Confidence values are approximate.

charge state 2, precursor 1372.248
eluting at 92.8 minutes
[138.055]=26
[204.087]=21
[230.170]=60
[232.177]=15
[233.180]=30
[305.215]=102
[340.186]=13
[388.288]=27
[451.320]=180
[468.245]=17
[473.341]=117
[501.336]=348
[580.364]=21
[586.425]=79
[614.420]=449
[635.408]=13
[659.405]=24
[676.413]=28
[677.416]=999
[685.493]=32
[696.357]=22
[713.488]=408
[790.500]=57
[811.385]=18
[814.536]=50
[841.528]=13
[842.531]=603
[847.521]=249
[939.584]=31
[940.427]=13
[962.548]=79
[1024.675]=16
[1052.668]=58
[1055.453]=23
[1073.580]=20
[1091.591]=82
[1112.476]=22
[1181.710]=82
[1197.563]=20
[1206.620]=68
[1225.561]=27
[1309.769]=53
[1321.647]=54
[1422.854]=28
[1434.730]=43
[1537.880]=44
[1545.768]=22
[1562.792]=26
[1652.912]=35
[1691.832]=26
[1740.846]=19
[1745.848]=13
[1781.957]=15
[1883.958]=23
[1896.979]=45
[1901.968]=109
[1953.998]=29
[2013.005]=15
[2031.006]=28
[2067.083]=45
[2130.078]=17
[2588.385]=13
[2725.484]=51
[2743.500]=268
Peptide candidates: {"(+304.21)-PVIVEPLEQLDDEDGLPEK(+304.21)": 0.99}
Modified residues: a TMTpro tag on the N-terminus and a TMTpro tag on K19
Calculated monoisotopic mass: 2742.4824 Da
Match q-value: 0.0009
Species: Rattus norvegicus
Peaks accounted for: 451.32 is y1, 580.36 is y2, 677.42 is y3, 790.50 is y4, 847.52 is y5, 962.55 is y6, 1091.59 is y7, 1206.62 is y8, 1321.65 is y9, 1434.73 is y10, 1562.79 is y11, 1691.83 is y12, 1901.97 is y14, 2031.01 is y15, 2130.08 is y16, 501.34 is b2, 614.42 is b3, 713.49 is b4, 842.53 is b5, 939.58 is b6, 1052.67 is b7, 1181.71 is b8, 1309.77 is b9, 1422.85 is b10, 1537.88 is b11, 1652.91 is b12, 1781.96 is b13, 1896.98 is b14, 1954.00 is b15, 2067.08 is b16, 659.41 is y3-H2O, 1073.58 is y7-H2O, 1545.77 is y11-NH3, 1883.96 is y14-H2O, 2013.01 is y15-H2O, 473.34 is a2, 586.43 is a3, 685.49 is a4, 814.54 is a5, 1024.68 is a7, 2743.50 is precursor, 340.19 is int(EPL), 468.25 is int(PLEQ), 696.36 is int(PLEQLD), 305.22 is tag ion

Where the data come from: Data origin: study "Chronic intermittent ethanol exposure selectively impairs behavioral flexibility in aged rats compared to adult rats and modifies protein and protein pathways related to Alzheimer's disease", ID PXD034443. The sample originates from Rattus norvegicus. Enzyme: trypsin. Data were collected on Q Exactive HF.